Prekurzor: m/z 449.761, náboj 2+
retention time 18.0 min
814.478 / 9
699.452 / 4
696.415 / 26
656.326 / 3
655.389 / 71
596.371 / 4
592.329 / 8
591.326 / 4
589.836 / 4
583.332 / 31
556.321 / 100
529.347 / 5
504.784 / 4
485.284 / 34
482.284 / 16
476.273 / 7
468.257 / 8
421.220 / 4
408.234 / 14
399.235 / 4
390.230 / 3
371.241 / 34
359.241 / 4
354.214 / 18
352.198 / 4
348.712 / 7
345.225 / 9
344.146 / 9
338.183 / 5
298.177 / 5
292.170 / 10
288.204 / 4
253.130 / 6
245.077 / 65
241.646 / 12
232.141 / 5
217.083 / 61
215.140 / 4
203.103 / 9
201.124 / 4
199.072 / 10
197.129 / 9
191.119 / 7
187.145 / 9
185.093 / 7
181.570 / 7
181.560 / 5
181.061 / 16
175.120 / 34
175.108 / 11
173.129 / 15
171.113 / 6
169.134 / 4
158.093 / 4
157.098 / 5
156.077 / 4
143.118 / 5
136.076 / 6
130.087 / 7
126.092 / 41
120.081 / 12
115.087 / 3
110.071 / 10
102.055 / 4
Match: TTLTHLGR [very strong]
Modified residues: none
Formula: C38H67N13O12
Intensity explained: 23%
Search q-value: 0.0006
Observed mass: 897.507 Da
Identified fragments:
814.478 / 9 ?
699.452 / 4 ?
696.415 / 26 y6+
656.326 / 3 ?
655.389 / 71 ?
596.371 / 4 ?
592.329 / 8 ?
591.326 / 4 ?
589.836 / 4 ?
583.332 / 31 y5+
556.321 / 100 ?
529.347 / 5 ?
504.784 / 4 ?
485.284 / 34 ?
482.284 / 16 y4+
476.273 / 7 ?
468.257 / 8 ?
421.220 / 4 ?
408.234 / 14 ?
399.235 / 4 y7++
390.230 / 3 y7-H2O++
371.241 / 34 ?
359.241 / 4 ?
354.214 / 18 ?
352.198 / 4 internal LTH
348.712 / 7 y6++
345.225 / 9 y3+
344.146 / 9 ?
338.183 / 5 ?
298.177 / 5 b3-H2O+
292.170 / 10 y5++
288.204 / 4 ?
253.130 / 6 ?
245.077 / 65 ?
241.646 / 12 y4++
232.141 / 5 y2+
217.083 / 61 ?
215.140 / 4 ?
203.103 / 9 b2+
201.124 / 4 ?
199.072 / 10 ?
197.129 / 9 ?
191.119 / 7 ?
187.145 / 9 ?
185.093 / 7 b2-H2O+
181.570 / 7 ?
181.560 / 5 ?
181.061 / 16 ?
175.120 / 34 y1+
175.108 / 11 a2+
173.129 / 15 ?
171.113 / 6 ?
169.134 / 4 ?
158.093 / 4 y1-NH3+
157.098 / 5 ?
156.077 / 4 ?
143.118 / 5 ?
136.076 / 6 ?
130.087 / 7 ?
126.092 / 41 ?
120.081 / 12 ?
115.087 / 3 ?
110.071 / 10 Imm-H
102.055 / 4 ?
Probably mixed in: DEVANPVR, charge 2, m/z 450.23; its peaks: b2+ 245.077, b3+ 344.146, y3+ 371.241, y4+ 485.284, y5+ 556.321, y6+ 655.389

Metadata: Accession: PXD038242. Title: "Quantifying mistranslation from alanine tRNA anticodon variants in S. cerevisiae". Species of origin: Saccharomyces cerevisiae. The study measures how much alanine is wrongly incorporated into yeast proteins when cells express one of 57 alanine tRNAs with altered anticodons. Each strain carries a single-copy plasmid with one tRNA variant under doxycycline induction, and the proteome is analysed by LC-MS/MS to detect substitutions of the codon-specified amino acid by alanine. Enzyme: trypsin. Precursors were fragmented using HCD; instrument: Orbitrap Eclipse.